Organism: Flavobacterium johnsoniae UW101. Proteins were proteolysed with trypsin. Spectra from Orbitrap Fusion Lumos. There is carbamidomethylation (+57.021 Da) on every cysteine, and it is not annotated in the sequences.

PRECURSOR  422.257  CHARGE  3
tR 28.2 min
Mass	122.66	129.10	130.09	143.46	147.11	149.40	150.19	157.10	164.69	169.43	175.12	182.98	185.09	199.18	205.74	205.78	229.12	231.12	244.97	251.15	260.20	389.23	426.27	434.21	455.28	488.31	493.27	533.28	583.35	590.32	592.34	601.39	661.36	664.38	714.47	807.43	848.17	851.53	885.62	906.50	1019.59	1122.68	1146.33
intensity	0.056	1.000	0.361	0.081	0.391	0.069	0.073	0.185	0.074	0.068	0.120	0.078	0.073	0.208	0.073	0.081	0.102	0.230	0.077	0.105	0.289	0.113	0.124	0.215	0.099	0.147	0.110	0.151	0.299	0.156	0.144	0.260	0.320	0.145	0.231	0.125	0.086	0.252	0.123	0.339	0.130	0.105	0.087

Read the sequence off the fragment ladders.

The precursor appears at m/z 422.257 with charge 3+; its neutral mass is 1263.749 Da.

y series, read from the C-terminus, starting from water plus a proton (19.018):
y1 147.11: +128.09 = K
y2 260.20: +113.09 = L/I
y4 488.31: +228.11 = possibly D + L/I, or E + V, or M + P
y5 601.39: +113.08 = L/I
y6 714.47: +113.08 = L/I
y7 851.53: +137.06 = H
Step from the final y ion to the whole peptide (MH+): 413.23 = an unread stretch

In the b series, reading runs from the N-terminus and begins at a proton (1.007):
b(n) 157.10: +156.09 = possibly R, or G + V
b(n) 664.38: +507.28 = an unread stretch
b(n) 906.50: +242.12 = possibly E + L/I, or K + N, or N + Q
Remaining mass between the last b ion and MH+ - H2O: 340.25 = an unread stretch

b 157.10 plus y 851.53 differs from the neutral mass plus two protons by 257.13 = possibly A + W, or E + K, or R + T
b 906.50 plus y 488.31 differs from the neutral mass plus two protons by 129.05 = E
b 906.50 plus y 260.20 differs from the neutral mass plus two protons by 99.06 = V

That gives [156.09 Da][257.13 Da]HLLEVLK; these steps do not settle the rest. Read L as L or I.

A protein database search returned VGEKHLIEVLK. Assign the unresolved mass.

- VG: calculated 156.090, observed 156.09
- EK: calculated 257.138, observed 257.13
Peptide mass: 1263.755 Da (calculated).

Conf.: confident, 99%
Peak labels: a2 = 129.10 | y1-NH3 = 130.09 | y1 = 147.11 | b2 = 157.10 | int EV = 229.12 | int HL = 251.15 | y2 = 260.20 | b7++ = 389.23 | y7++ = 426.27 | int LIEV = 455.28 | y4 = 488.31 | int HLIE = 493.27 | b5-H2O = 533.28 | y10++ = 583.35 | y5 = 601.39 | b6 = 664.38 | y6 = 714.47 | y7 = 851.53 | b8 = 906.50